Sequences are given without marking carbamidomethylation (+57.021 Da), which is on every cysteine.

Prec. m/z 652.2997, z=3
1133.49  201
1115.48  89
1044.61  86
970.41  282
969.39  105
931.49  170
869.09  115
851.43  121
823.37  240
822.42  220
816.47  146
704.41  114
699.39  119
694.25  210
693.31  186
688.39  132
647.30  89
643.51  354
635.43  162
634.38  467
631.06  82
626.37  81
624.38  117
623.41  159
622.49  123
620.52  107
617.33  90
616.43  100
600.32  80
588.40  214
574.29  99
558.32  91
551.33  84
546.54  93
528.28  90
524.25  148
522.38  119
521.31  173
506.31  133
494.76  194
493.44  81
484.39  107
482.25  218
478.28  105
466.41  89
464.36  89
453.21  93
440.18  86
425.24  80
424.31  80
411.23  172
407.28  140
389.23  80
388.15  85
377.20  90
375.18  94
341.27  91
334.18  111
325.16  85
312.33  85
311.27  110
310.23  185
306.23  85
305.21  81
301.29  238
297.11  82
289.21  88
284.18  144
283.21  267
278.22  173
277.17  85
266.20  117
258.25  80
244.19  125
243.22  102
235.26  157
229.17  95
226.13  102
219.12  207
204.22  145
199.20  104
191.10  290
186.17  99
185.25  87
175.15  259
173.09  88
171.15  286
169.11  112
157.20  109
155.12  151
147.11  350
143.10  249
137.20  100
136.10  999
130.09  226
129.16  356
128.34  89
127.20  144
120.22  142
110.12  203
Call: M(+15.99)ASGANYEAIDKNYTYK
Assignment confidence: firm
PTMs: oxidation on M1 | Chemical formula: C85H127N21O30S | Calculated monoisotopic mass: 1953.8778 Da | Precursor mass error: -0.3 ppm | Bonds covered: 12 of 16 | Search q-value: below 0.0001 | Precursor neutral mass: 1953.877 Da
Annotated peaks:
129.16,y1-18
136.10,imm Y
147.11,y1
191.10,a2
219.12,b2
278.22,a3
306.23,b3
310.23,y2
411.23,y3
558.32,y9^2
574.29,y4
634.38,b12^2
688.39,y5
693.31,b7-18
704.41,y11^2
816.47,y6
869.09,y15^2
931.49,y7
1044.61,y8
1115.48,y9

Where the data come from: Origin (species): Salmonella phage SPN3US. Sample conditions: material: cells; medium: M9CA medium with glucose. Digested with trypsin. Instrument = Orbitrap Fusion Lumos. Expect fragment mass errors of up to 0.5 m/z.